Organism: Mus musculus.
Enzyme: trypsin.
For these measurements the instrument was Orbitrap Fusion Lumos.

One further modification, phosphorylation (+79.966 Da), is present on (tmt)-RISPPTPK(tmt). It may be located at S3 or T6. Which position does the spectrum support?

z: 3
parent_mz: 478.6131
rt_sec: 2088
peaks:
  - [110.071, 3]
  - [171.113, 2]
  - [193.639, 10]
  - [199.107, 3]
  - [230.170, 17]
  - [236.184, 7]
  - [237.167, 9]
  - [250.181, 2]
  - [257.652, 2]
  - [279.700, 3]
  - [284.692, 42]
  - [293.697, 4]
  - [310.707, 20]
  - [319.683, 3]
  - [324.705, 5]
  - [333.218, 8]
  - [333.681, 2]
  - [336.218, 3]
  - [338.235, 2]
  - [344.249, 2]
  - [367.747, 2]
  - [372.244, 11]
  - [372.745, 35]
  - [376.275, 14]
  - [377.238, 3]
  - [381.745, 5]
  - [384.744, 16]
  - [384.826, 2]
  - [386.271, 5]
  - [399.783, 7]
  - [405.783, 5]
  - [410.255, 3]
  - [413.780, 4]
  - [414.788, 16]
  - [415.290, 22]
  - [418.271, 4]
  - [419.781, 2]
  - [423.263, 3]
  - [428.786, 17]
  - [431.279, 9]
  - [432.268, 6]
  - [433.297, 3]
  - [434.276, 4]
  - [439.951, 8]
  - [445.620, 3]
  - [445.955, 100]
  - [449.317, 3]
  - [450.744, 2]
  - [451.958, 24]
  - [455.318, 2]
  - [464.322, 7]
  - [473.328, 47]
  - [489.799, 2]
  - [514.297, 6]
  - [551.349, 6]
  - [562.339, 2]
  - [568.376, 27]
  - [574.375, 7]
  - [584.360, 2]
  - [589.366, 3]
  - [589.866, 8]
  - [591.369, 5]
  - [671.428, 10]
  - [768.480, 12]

With the modification at S3, the peptide reads (tmt)-RIS(ph)PPTPK(tmt). The fragment evidence, y5(2+) at 384.744, y4 at 671.428 and y5 at 768.480, agrees with S3 but not with T6.

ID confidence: 99%
Peak identities:
mz,ion
171.113,int PT-CO
193.639,b1(2+)
199.107,int PT
230.170,cleaved tag
237.167,y2(2+)
250.181,b2(2+)
284.692,b3-H3PO4(2+)
333.218,b4-H3PO4(2+)
333.681,b3(2+)
336.218,y4(2+)
376.275,y1
381.745,b5-H3PO4(2+)
384.744,y5(2+)
386.271,b1
432.268,b6-H3PO4(2+)
445.955,parent-H3PO4(3+)
455.318,y2-H2O
473.328,y2
568.376,b3-H3PO4
574.375,y3
671.428,y4
768.480,y5